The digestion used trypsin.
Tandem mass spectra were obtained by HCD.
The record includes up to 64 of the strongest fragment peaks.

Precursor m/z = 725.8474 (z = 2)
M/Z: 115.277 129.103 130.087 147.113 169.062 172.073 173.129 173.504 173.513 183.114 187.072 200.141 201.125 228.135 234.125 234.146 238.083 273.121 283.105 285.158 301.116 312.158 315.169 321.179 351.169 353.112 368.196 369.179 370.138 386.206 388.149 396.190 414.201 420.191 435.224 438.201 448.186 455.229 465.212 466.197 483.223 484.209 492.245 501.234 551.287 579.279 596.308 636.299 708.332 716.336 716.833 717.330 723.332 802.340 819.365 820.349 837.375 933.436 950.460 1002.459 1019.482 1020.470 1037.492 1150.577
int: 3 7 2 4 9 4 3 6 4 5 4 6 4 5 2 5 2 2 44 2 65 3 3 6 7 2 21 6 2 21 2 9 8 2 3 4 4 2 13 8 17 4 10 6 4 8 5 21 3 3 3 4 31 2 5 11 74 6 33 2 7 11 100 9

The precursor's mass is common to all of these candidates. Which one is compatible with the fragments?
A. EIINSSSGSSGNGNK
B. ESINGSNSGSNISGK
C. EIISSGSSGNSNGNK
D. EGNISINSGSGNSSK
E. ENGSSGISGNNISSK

EGNISINSGSGNSSK, candidate D.

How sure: 99%
Ions assigned:
* 147.113 = y1
* 234.146 = y2
* 321.179 = y3
* 435.224 = y4
* 492.245 = y5
* 579.279 = y6
* 636.299 = y7
* 723.332 = y8
* 837.375 = y9
* 950.460 = y10
* 1037.492 = y11
* 1150.577 = y12
* 187.072 = b2
* 301.116 = b3
* 414.201 = b4
* 501.234 = b5
* 129.103 = y1-H2O
* 130.087 = y1-NH3
* 819.365 = y9-H2O
* 820.349 = y9-NH3
* 933.436 = y10-NH3
* 1019.482 = y11-H2O
* 1020.470 = y11-NH3
* 169.062 = b2-H2O
* 283.105 = b3-H2O
* 396.190 = b4-H2O
* 483.223 = b5-H2O
* 484.209 = b5-NH3
* 596.308 = b6-H2O
* 273.121 = a3
* 386.206 = a4
* 717.330 = p-NH3^2+
* 172.073 = int(GN)
* 173.129 = int(IS-CO)
* 183.114 = int(IS-H2O)
* 200.141 = int(NI-CO)
* 201.125 = int(IS)
* 228.135 = int(NI)
* 285.158 = int(GNI)
* 315.169 = int(NIS)